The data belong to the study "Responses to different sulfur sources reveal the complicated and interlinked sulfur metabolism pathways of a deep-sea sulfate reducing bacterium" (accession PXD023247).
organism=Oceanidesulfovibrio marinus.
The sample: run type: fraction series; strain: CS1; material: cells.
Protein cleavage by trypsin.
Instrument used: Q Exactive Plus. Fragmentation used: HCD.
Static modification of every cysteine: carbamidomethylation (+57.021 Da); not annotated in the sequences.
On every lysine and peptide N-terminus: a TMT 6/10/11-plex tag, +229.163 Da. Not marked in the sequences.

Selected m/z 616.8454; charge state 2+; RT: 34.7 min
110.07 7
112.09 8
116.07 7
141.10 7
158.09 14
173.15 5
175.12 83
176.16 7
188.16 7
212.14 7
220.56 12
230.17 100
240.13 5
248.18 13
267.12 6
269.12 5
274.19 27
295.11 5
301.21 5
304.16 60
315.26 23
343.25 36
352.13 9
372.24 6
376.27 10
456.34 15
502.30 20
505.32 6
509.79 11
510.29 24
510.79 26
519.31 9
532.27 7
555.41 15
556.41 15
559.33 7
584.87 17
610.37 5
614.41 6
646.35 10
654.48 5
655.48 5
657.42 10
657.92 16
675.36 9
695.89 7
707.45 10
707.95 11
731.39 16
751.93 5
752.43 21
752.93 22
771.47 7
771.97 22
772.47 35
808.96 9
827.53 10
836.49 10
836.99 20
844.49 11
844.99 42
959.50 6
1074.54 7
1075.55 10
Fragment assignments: 175.12 -> y1 +R, 274.19 -> y2 +V, 502.30 -> y4 +VE, 301.21 -> b1 +A, 372.24 -> b2 +A, 519.31 -> b3 +F, 731.39 -> b5 +PD, 959.50 -> b7 +VE, 158.09 -> y1-NH3, 112.09 -> imm R-NH3, 230.17 -> tag ion
Peptide: AAFPDVEVR
P(correct): 0.99
Precursor mass error: -0.1 ppm
Matched intensity: 30%
Bonds covered: 6 of 8
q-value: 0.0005
Neutral mass: 1231.676 Da
Order not shown by the fragments: P4-D5, V6-E7